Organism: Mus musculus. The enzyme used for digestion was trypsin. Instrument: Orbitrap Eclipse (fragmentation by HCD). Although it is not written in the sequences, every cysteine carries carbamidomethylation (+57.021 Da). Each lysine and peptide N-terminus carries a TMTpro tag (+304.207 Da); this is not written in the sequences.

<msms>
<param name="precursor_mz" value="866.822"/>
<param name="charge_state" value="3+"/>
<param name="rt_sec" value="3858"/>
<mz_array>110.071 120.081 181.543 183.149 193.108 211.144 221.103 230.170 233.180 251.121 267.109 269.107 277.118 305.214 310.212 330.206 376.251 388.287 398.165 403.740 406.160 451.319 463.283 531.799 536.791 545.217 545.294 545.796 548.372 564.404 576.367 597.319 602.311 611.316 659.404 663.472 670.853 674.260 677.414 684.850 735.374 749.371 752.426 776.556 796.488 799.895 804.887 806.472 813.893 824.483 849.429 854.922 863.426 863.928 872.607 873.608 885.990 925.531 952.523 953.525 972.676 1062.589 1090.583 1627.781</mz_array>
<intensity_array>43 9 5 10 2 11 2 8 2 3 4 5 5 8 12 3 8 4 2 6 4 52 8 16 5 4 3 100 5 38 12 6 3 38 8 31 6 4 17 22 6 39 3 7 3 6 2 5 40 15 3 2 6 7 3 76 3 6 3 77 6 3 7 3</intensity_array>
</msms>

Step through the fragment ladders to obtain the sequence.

Given a precursor m/z of 866.822 and a charge of 3+, the neutral mass equals 2597.444 Da.

y series read C-terminus first; origin at water plus a proton (19.018):
y1 451.319: +432.301 = K(+304.21)
y2 564.404: +113.085 = L/I
y3 663.472: +99.068 = V
y4 776.556: +113.084 = L/I
y5 873.608: +97.052 = P
y6 972.676: +99.068 = V
How far from the last y ion to MH+? 1625.78 = an unresolved gap

Reading from the N-terminal end, the b series starts at a proton (1.007):
b1 376.251: +375.244 = A with the terminal +304.21
b2 463.283: +87.032 = S
b3 576.367: +113.084 = L/I
b4 677.414: +101.047 = T
b5 824.483: +147.069 = F
b6 953.525: +129.042 = E
b7 1090.583: +137.058 = H

Given the precursor mass, the b ion at 1090.583 and the y ion at 972.676 break bonds that are 536.20 apart: an unresolved gap

From these steps alone: ASLTFEH<gap 536.20>VPLVLK. I and L are not distinguished.

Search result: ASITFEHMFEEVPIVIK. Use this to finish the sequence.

Gap 536.20 -> MFEE (536.194)
Whole peptide: calculated 2597.442 Da, measured 2597.444.

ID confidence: almost certain, 99%
Peak labels: 451.319 y(1); 564.404 y(2); 663.472 y(3); 776.556 y(4); 873.608 y(5); 972.676 y(6); 376.251 b(1); 463.283 b(2); 576.367 b(3); 677.414 b(4); 824.483 b(5); 953.525 b(6); 1090.583 b(7); 545.796 b(7)(2+); 611.316 b(8)(2+); 684.850 b(9)(2+); 749.371 b(10)(2+); 813.893 b(11)(2+); 863.426 b(12)(2+); 952.523 y(13)-H2O(2+); 659.404 b(4)-H2O; 806.472 b(5)-H2O; 536.791 b(7)-H2O(2+); 602.311 b(8)-H2O(2+); 804.887 b(11)-H2O(2+); 548.372 a(3); 796.488 a(5); 925.531 a(6); 1062.589 a(7); 183.149 int(PI-CO); 211.144 int(PI); 267.109 int(EH); 269.107 int(HM); 277.118 int(FE); 310.212 int(VPI); 406.160 int(FEE); 545.217 int(FEHM); 110.071 immonium H; 120.081 immonium F; 305.214 tag ion; 863.928 b(12)(2+) iso1